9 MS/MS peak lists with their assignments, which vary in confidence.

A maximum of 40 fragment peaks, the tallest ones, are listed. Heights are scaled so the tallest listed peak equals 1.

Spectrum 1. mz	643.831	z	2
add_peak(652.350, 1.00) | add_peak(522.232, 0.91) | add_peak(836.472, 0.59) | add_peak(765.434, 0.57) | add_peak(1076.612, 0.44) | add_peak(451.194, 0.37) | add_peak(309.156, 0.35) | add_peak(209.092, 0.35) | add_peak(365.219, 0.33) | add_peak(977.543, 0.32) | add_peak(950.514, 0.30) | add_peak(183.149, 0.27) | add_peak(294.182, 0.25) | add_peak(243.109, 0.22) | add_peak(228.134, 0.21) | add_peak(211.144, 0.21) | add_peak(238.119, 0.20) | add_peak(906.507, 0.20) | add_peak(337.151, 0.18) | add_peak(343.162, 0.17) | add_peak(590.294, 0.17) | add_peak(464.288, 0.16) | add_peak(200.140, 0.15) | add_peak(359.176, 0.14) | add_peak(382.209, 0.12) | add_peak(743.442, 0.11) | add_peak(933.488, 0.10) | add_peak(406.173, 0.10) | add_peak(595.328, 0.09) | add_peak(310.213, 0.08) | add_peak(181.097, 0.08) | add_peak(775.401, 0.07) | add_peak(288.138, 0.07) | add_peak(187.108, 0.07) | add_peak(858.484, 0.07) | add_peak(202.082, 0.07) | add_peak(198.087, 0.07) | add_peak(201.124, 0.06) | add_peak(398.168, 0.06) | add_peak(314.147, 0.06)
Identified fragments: 294.18 y2, 365.22 y3, 464.29 y4, 595.33 y5, 652.35 y6, 765.43 y7, 836.47 y8, 950.51 y9, 209.09 b2, 337.15 b4, 451.19 b5, 522.23 b6, 933.49 y9-NH3, 181.10 a2, 238.12 a3, 309.16 a4, 243.11 GAN internal, 288.14 GMV internal, 314.15 GANA internal, 359.18 GMVA internal
Best candidate: [Glu->pyro-Glu]-EPGANAIGMVAFK [favoured, 75%]

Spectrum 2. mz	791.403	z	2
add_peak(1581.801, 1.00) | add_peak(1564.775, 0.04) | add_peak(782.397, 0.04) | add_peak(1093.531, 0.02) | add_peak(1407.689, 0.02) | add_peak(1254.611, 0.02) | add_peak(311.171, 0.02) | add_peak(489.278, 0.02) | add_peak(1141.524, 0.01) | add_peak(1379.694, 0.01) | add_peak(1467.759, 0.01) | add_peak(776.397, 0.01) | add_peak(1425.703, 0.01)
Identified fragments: 489.28 y4, 1467.76 y13, 311.17 b3, 1093.53 b10, 1407.69 b13, 1141.52 y10-NH3, 1254.61 y11-NH3, 1379.69 a13, 782.40 precursor-H2O++, 1581.80 precursor
Best candidate: NPVLFSNAVENLSR with a sodium ion in place of a proton (+21.982 Da) (unlocalised) [uncertain, 40%]

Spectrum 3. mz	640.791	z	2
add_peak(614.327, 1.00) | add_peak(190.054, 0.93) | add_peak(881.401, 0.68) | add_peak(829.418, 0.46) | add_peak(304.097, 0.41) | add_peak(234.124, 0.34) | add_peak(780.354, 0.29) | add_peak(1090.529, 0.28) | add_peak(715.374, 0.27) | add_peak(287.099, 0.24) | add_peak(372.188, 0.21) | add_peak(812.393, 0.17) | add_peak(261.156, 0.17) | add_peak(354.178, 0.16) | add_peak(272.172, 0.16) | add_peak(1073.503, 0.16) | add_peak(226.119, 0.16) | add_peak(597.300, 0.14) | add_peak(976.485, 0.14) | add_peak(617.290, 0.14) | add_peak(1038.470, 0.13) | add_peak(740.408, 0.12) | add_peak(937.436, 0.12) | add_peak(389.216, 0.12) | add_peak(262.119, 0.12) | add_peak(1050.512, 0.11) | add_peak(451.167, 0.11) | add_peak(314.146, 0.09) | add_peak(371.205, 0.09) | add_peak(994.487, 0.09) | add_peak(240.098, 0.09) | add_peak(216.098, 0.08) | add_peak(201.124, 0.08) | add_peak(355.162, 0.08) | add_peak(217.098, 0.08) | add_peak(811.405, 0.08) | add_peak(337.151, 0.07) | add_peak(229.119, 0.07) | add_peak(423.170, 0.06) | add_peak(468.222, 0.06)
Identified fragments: 272.17 y2, 617.29 y5, 780.35 y6, 881.40 y7, 994.49 y8, 287.10 b3, 976.49 y8-H2O, 1090.53 y9-H2O
Best candidate: N[Deamidated]GNITYSEEPR [favoured, 75%]; else NGN[Deamidated]ITYSEEPR [outside chance, 25%]
Positional isomers that this scan does not fully resolve.
Protein: Fatty acid synthase subunit alpha (FAS2, P19097)

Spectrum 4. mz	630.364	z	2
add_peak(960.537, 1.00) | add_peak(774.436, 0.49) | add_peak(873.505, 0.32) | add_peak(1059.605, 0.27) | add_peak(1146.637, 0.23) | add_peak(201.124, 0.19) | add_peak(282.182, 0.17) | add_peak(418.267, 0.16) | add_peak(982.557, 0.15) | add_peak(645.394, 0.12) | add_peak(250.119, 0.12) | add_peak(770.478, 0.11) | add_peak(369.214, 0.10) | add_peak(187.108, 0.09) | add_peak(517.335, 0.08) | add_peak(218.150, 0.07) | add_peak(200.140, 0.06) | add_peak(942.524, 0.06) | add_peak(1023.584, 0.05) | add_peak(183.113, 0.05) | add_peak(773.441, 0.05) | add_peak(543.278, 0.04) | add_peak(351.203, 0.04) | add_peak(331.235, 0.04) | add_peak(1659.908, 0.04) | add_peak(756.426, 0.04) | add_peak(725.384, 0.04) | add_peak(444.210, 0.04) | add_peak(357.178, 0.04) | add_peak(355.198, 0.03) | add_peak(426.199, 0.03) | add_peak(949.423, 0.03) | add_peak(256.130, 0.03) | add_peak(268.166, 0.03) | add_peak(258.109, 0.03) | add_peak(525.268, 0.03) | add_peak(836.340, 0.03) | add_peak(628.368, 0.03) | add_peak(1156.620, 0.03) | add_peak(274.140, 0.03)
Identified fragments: 218.15 y2, 331.24 y3, 418.27 y4, 517.34 y5, 645.39 y6, 774.44 y7, 873.51 y8, 960.54 y9, 1059.61 y10, 1146.64 y11, 201.12 b2, 200.14 y2-H2O, 628.37 y6-NH3, 756.43 y7-H2O, 942.52 y9-H2O, 183.11 b2-H2O, 282.18 b3-H2O, 369.21 b4-H2O, 725.38 b7-H2O, 187.11 SV internal, 256.13 SVS-H2O internal, 258.11 EQ internal, 274.14 SVS internal, 357.18 VEQ internal, 444.21 SVEQ internal
Best candidate: LSVSVEQVSIAK [secure, 99%]
PTMs: none | Monoisotopic mass: 1258.7133 Da | Cleavages seen: 10 of 11 | Protein: DNA-directed RNA polymerase I subunit RPA135 (RPA135, P22138)

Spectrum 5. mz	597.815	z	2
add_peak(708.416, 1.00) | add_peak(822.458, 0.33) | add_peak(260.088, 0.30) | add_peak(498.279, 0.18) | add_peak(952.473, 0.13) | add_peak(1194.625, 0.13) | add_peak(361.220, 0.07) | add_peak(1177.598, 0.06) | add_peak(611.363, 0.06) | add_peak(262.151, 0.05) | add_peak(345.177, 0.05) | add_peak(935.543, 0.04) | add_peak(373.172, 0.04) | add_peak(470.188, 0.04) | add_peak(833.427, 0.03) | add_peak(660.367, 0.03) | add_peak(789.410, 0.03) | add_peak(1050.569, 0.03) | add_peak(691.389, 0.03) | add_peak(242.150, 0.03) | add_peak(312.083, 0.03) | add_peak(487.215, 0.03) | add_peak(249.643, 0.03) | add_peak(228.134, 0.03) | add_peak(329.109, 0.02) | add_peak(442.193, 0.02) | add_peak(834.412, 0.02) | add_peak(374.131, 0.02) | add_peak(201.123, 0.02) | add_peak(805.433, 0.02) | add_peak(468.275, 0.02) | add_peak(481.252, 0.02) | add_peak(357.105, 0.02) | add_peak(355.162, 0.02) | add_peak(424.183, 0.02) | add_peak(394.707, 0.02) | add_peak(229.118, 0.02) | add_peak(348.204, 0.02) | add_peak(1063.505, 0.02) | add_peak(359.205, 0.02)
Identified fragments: 262.15 y2, 361.22 y3, 498.28 y4, 611.36 y5, 708.42 y6, 822.46 y7, 935.54 y8, 468.28 y8++, 1050.57 y9, 260.09 b3, 373.17 b4, 487.22 b5, 834.41 b8, 481.25 y4-NH3, 691.39 y6-NH3, 805.43 y7-NH3, 355.16 b4-H2O, 470.19 b5-NH3, 345.18 a4, 1194.63 precursor, 201.12 DL-CO internal, 228.13 LN internal, 229.12 DL internal, 348.20 PIH internal
Best candidate: SGDLNPIHVSR [secure, 99%]
PTMs: none | Monoisotopic mass: 1193.6153 Da | Cleavages seen: 8 of 10 | Protein: Fatty acid synthase subunit beta (FAS1, P07149) | Cleavage: one end was not made by the enzyme

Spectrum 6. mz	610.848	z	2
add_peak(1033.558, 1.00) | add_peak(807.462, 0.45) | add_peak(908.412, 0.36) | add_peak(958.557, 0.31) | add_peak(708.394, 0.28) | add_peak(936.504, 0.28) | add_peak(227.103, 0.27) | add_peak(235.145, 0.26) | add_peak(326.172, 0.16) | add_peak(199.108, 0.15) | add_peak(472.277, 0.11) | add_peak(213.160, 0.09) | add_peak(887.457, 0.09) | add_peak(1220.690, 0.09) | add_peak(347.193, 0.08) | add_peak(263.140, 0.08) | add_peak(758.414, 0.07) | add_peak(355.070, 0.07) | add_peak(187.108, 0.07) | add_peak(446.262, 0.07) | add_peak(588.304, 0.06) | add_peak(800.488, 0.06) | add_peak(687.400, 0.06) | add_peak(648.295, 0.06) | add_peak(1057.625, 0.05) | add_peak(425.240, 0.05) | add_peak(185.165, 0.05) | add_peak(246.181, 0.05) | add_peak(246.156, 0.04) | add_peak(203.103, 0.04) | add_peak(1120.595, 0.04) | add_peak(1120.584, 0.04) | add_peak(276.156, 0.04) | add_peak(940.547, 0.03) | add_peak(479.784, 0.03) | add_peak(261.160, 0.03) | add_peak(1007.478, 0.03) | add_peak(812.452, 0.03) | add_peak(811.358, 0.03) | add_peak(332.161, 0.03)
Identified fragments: 246.18 y2, 472.28 y4, 687.40 y6, 800.49 y7, 958.56 y9, 479.78 y9++, 1057.63 y10, 263.14 b2, 940.55 y9-H2O, 235.15 a2, 1220.69 precursor
Best candidate: YVGTLSKPEVK [secure, 99%]
PTMs: none | Monoisotopic mass: 1219.6812 Da | Cleavages seen: 6 of 10 | Protein: Pyruvate decarboxylase isozyme 1 (PDC1, P06169) | Cleavage: one end was not made by the enzyme

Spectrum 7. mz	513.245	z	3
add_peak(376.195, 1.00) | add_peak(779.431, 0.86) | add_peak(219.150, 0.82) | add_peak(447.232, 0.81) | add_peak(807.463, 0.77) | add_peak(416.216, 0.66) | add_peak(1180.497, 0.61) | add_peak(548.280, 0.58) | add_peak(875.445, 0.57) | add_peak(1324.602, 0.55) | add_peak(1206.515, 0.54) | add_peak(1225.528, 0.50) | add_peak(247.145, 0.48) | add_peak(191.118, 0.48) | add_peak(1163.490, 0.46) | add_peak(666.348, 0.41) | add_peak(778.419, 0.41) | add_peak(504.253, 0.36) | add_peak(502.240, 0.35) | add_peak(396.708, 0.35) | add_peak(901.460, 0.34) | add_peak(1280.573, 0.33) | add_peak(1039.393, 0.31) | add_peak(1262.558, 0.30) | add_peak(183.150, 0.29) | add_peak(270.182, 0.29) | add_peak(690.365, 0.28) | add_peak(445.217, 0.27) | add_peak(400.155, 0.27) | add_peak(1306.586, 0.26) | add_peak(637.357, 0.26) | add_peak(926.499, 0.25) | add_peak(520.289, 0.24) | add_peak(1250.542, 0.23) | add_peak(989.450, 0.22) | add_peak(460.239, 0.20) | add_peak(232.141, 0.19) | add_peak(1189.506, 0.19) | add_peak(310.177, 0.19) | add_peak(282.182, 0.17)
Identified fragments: 232.14 y2, 376.20 y4, 447.23 y5, 548.28 y6, 270.18 b3, 1306.59 b14, 1250.54 y13-H2O, 282.18 PIA internal
Best candidate: GIVPIALGTDTAGSGR, carrying an iron(III) ion in place of three protons (+52.911 Da) at an undetermined site [uncertain, 40%]

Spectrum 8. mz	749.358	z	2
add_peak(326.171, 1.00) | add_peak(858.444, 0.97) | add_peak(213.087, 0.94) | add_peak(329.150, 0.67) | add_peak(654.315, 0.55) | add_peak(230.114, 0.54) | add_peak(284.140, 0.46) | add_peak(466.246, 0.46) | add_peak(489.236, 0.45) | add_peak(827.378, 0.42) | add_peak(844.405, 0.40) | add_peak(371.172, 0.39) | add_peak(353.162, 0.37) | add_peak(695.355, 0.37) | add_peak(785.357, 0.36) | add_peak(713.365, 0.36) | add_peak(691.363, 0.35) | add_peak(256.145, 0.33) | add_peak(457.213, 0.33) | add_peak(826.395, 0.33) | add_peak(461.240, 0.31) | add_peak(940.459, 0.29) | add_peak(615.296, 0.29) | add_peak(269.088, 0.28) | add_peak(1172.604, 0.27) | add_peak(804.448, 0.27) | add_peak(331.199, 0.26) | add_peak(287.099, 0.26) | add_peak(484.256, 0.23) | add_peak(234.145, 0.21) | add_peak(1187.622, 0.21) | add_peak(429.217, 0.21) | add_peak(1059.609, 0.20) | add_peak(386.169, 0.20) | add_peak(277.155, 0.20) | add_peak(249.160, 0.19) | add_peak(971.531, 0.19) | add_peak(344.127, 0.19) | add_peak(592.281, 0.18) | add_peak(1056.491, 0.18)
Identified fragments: 329.15 y2, 654.32 y5, 785.36 y6, 230.11 b2, 713.37 b6, 844.41 b7, 1056.49 b9, 213.09 b2-NH3, 695.36 b6-H2O, 826.40 b7-H2O, 827.38 b7-NH3, 326.17 PDL internal, 344.13 MPD internal, 353.16 PWS-H2O internal, 371.17 PWS internal, 429.22 SIMP internal, 457.21 IMPD internal, 484.26 PWSI internal, 489.24 PDLY internal, 615.30 PWSIM internal
Best candidate: TQPWSIMPDLYF [probable, 90%]
PTMs: none | Monoisotopic mass: 1496.7010 Da | Cleavages seen: 5 of 11 | Cleavage: one end was not made by the enzyme

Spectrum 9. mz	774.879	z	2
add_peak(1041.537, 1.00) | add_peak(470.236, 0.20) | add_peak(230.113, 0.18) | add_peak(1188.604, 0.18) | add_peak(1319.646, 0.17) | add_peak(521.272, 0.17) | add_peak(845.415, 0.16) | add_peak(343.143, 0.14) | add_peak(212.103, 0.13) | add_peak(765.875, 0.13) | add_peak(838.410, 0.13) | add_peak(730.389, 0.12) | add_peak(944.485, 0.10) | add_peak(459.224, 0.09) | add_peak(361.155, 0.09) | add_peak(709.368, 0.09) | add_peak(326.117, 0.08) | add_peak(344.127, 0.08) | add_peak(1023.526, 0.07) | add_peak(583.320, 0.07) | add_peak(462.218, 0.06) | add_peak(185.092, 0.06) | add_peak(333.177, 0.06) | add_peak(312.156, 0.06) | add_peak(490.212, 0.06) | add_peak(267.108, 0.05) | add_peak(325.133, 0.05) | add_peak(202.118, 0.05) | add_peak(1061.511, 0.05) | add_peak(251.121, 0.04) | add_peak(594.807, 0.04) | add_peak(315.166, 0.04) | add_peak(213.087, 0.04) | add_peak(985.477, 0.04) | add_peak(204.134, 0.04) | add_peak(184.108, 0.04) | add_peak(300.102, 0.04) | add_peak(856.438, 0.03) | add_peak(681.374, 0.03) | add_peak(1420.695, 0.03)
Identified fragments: 204.13 y2, 333.18 y3, 470.24 y4, 583.32 y5, 730.39 y6, 845.42 y7, 944.49 y8, 1041.54 y9, 521.27 y9++, 1188.60 y10, 594.81 y10++, 1319.65 y11, 1420.70 y12, 230.11 b2, 361.16 b3, 315.17 y3-H2O, 1023.53 y9-H2O, 212.10 b2-H2O, 213.09 b2-NH3, 343.14 b3-H2O, 344.13 b3-NH3, 490.21 b4-H2O, 1061.51 b9-H2O, 202.12 a2, 765.88 precursor-H2O++, 267.11 HE internal, 312.16 PVD internal, 459.22 FPVD internal, 709.37 PVDFIH internal
Best candidate: QTMFPVDFIHEGK [secure, 99%]
PTMs: none | Monoisotopic mass: 1547.7442 Da | Cleavages seen: 11 of 12 | Protein: Acetyl-CoA carboxylase (ACC1, Q00955) | Cleavage: one end was not made by the enzyme

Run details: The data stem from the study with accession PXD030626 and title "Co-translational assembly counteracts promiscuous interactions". The biological material was derived from Saccharomyces cerevisiae. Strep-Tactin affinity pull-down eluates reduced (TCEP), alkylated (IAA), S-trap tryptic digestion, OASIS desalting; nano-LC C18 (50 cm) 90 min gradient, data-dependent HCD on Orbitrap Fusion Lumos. Protein digestion was performed with trypsin. The instrument in this experiment was Orbitrap Fusion Lumos. Peaks come from MaxQuant's processed lists, in which most multiply charged fragments are given as 1+.